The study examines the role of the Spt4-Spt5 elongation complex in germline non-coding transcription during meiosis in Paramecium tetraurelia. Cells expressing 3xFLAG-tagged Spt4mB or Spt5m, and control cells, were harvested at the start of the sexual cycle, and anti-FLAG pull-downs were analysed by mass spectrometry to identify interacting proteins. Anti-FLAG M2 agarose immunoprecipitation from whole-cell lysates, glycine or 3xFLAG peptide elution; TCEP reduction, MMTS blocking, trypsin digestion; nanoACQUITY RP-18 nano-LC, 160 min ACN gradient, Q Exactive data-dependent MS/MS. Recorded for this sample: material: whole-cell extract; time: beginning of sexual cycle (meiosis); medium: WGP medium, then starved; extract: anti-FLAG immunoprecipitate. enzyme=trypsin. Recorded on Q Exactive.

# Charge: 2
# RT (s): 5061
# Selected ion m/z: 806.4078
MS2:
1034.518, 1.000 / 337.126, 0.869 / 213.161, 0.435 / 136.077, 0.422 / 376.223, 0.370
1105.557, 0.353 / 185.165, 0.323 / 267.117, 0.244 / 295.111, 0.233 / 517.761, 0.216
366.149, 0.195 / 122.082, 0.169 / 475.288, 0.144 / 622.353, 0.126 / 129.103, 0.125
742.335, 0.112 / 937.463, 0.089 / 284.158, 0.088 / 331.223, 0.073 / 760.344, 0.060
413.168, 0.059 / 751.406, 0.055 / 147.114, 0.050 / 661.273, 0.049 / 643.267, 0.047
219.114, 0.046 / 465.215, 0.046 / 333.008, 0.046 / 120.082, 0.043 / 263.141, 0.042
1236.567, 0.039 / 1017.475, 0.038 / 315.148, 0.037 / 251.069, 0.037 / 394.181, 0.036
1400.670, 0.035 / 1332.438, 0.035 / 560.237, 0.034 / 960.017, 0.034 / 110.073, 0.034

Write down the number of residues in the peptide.
It contains 14 residues.

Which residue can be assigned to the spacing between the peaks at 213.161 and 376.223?
They sit 163.062 apart, and that matches tyrosine (Y) (residue mass 163.063).

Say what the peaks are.
* 1034.518 = y9
* 213.161 = b2
* 136.077 = Imm-Y
* 376.223 = b3
* 1105.557 = y10
* 185.165 = a2
* 267.117 = internal-YM-28
* 295.111 = internal-YM
* 517.761 = y9^2
* 366.149 = internal-YMA
* 475.288 = y4
* 622.353 = y5
* 129.103 = y1-18
* 937.463 = y8
* 413.168 = internal-PGEE
* 751.406 = y6
* 147.114 = y1
* 465.215 = internal-VYMA
* 120.082 = Imm-F
* 263.141 = internal-VY
* 1017.475 = y9-17
* 394.181 = internal-VYM
* 560.237 = internal-PGEEF

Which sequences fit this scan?
LVYMAPGEEFTVQK 99%

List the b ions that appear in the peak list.
b2 and b3.